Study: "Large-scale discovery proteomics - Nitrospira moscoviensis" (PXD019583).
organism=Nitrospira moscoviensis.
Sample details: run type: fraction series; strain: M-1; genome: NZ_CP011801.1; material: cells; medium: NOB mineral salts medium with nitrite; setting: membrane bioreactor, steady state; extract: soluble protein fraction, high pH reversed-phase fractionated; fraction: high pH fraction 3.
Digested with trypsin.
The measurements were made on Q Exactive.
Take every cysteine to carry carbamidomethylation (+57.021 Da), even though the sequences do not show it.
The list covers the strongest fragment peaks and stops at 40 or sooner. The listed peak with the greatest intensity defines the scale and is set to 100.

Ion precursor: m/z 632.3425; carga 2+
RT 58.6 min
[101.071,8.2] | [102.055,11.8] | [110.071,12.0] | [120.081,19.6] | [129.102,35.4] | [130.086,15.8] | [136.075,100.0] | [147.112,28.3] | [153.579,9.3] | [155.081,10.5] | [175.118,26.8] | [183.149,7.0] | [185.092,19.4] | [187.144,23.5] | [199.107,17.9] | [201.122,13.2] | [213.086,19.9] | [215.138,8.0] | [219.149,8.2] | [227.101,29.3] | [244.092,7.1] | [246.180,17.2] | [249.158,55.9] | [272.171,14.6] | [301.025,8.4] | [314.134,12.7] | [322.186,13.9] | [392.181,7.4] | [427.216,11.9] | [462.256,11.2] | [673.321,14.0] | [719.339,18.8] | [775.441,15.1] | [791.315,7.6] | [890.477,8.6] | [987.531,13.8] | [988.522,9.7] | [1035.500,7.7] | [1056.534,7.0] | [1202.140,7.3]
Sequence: YLPDTLVTDVK
Match confidence: secure, 99%
PTMs: none
Formula: C58H94N12O19
Bonds covered: 5 of 10
Source protein: Glycoside hydrolase 15-related protein (NITMOv2_4215, A0A0K2GIA9)
Observed mass: 1262.670 Da
Residues the ladder does not order: Y1-L2, D4-V7, T8-D9
Assigned peaks: {"136.08": "immonium Y", "249.16": "a2", "129.10": "y1-H2O", "147.11": "y1", "246.18": "y2", "130.09": "y1-NH3", "987.53": "y9", "314.13": "int(PDT)", "427.22": "int(LPDT)", "462.26": "y4", "890.48": "y8"}